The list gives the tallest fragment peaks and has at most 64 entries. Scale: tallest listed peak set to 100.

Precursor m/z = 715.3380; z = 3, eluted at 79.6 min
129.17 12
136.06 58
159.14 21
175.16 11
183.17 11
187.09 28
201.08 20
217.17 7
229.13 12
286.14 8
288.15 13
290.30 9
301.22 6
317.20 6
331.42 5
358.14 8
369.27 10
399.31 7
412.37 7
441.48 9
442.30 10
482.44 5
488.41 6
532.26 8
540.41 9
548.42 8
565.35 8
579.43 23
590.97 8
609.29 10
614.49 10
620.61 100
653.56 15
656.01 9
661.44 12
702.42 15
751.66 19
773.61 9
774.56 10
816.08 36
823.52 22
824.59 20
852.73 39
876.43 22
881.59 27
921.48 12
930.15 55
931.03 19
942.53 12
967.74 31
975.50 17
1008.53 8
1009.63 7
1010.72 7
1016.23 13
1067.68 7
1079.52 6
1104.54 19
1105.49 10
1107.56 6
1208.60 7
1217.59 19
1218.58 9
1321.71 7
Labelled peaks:
- 175.16: y1 +R
- 288.15: y2 +L
- 565.35: y5 +CSS
- 702.42: y6 +H
- 876.43: y8 +AC
- 975.50: y9 +V
- 488.41: y9^2
- 1104.54: y10 +E
- 369.27: y10^3
- 1217.59: y11 +L
- 609.29: y11^2
- 482.44: y13^3 +NL
- 751.66: y14^2 +G
- 816.08: y15^2 +E
- 881.59: y16^2 +M
- 930.15: y17^2 +P
- 620.61: y17^3
- 653.56: y18^3 +V
- 187.09: b2 +GE
- 286.14: b3 +V
- 548.42: y5-NH3
- 1321.71: b13-H2O
- 661.44: b13-H2O^2
- 159.14: a2
- 1105.49: y10 isotope
- 1218.58: y11 isotope
Likeliest peptide: GEVPMEGNLLEVACHCSSLR (prob. 0.99)
Modified residues: none
Theoretical neutral mass: 2142.9860 Da
Precursor mass error: +2.9 ppm
Matched intensity: 51%
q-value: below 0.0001
Measured neutral mass: 2142.992 Da

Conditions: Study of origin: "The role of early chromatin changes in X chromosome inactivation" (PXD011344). The origin of the sample is Mus musculus. Experimental condition: strain: TX1072 female embryonic stem cell line or derived clone; material: embryonic stem cell nuclear extract; extract: anti-FLAG immunoprecipitation, on-bead digest. The digesting enzyme was trypsin. The mass spectrometer used was Orbitrap Fusion, with HCD as the fragmentation method. Expect fragment mass errors of up to 0.5 m/z.